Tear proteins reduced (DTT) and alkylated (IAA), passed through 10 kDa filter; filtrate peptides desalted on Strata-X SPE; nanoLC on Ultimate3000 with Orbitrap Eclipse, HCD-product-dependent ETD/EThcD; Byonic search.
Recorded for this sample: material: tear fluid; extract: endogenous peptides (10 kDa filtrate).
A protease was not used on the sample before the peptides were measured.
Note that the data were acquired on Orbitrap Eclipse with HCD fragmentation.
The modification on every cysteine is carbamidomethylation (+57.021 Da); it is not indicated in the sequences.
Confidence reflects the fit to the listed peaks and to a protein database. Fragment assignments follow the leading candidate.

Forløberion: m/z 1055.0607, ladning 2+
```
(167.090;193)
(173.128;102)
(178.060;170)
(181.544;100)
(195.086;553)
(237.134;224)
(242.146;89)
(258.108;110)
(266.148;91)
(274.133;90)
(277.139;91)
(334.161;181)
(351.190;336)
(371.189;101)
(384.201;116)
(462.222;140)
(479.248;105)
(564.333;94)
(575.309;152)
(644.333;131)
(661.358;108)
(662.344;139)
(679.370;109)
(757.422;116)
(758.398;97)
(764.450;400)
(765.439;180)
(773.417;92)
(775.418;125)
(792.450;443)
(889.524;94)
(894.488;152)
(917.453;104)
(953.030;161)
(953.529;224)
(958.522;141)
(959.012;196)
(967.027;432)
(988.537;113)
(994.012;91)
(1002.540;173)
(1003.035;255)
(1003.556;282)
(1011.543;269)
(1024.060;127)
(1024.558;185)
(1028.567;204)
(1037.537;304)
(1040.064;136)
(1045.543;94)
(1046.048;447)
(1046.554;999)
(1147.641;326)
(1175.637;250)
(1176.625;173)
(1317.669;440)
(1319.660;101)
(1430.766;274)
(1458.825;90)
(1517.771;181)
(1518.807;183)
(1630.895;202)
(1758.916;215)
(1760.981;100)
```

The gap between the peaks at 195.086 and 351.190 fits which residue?
Taking the difference yields 156.104, in agreement with arginine (R), residue mass 156.101.

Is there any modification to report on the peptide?
No.

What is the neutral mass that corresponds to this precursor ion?
2108.107 Da, the result of (m/z minus 1.00728) times 2.

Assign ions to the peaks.
y(9) 917.453
y(12) 1317.669
y(13) 1430.766
y(14) 1517.771
y(15) 1630.895
y(16) 1758.916
b(2) 195.086
b(3) 351.190
b(4) 479.248
b(6) 679.370
b(7) 792.450
b(17)++ 967.027
b(18)++ 1002.540
b(3)-NH3 334.161
b(4)-NH3 462.222
b(5)-NH3 575.309
b(6)-H2O 661.358
b(6)-NH3 662.344
b(7)-NH3 775.418
b(9)-NH3 1028.567
b(10)-NH3 1175.637
b(13)-NH3 1458.825
b(14)-NH3++ 773.417
b(17)-NH3++ 958.522
b(18)-NH3++ 994.012
a(2) 167.090
a(7) 764.450
parent-H2O++ 1046.048
parent-NH3++ 1046.554
int(QE) 258.108
b(18)++ isotope 1003.035

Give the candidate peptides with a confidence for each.
GHRQLSLPRFPSVSLQEAS
Posterior probability: 0.99